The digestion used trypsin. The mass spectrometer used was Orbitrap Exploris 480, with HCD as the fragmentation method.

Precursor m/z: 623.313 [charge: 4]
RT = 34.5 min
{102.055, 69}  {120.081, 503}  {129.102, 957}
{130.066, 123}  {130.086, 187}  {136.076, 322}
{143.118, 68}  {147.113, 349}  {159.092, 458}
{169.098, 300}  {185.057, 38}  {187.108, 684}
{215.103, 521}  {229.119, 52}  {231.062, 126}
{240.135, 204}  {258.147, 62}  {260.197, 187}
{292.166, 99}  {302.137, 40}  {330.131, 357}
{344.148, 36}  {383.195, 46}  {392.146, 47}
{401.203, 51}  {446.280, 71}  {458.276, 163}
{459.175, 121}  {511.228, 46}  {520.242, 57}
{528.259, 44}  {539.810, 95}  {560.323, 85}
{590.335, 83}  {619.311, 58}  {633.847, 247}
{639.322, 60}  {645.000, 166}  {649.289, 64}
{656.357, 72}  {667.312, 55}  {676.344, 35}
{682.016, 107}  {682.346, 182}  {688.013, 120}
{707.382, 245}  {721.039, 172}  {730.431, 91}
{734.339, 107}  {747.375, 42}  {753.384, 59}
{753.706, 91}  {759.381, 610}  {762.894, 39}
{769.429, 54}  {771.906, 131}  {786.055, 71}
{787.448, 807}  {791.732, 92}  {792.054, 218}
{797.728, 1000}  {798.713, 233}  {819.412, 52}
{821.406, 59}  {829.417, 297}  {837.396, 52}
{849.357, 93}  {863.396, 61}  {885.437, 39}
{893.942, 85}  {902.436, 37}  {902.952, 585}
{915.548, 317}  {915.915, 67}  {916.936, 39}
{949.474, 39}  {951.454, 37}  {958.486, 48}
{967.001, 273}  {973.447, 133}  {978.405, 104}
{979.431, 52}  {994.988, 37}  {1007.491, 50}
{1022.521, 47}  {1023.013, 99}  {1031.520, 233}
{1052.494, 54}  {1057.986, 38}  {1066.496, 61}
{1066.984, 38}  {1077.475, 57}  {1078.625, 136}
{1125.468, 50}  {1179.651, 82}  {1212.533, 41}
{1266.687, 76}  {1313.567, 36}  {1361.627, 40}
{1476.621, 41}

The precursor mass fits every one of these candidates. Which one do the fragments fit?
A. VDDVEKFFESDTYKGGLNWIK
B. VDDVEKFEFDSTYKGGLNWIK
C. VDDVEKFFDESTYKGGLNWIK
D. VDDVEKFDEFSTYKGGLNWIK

Result: D, VDDVEKFDEFSTYKGGLNWIK. The b and y ions that match come to 23 for A, 25 for B, 25 for C and 27 for D.

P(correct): 0.99
Peak labels:
ion	m/z
Imm-E	102.055
Imm-F	120.081
y1-H2O	129.102
y1-NH3	130.086
Imm-Y	136.076
y1	147.113
Imm-W	159.092
a2	187.108
b2	215.103
internal VE	229.119
internal DD	231.062
internal EK-H2O	240.135
internal EK	258.147
y2	260.197
internal YK	292.166
a3	302.137
b3	330.131
internal DVE	344.148
internal FDE	392.146
y3	446.280
y8^2	458.276
internal DDVE	459.175
internal EKFD	520.242
y9^2	539.810
y4	560.323
y10^2	590.335
y11^2	633.847
y16^3	645.000
y17^3	688.013
y12^2	707.382
y18^3	721.039
y6	730.431
y19^3	759.381
y13-H2O^2	762.894
y13^2	771.906
y7	787.448
y20^3	797.728
y14^2	829.417
y15-H2O^2	893.942
y15^2	902.952
y8	915.548
y16-NH3^2	958.486
y16^2	967.001
y17-H2O^2	1022.521
y17-NH3^2	1023.013
y17^2	1031.520
b9	1077.475
y10	1179.651
y11	1266.687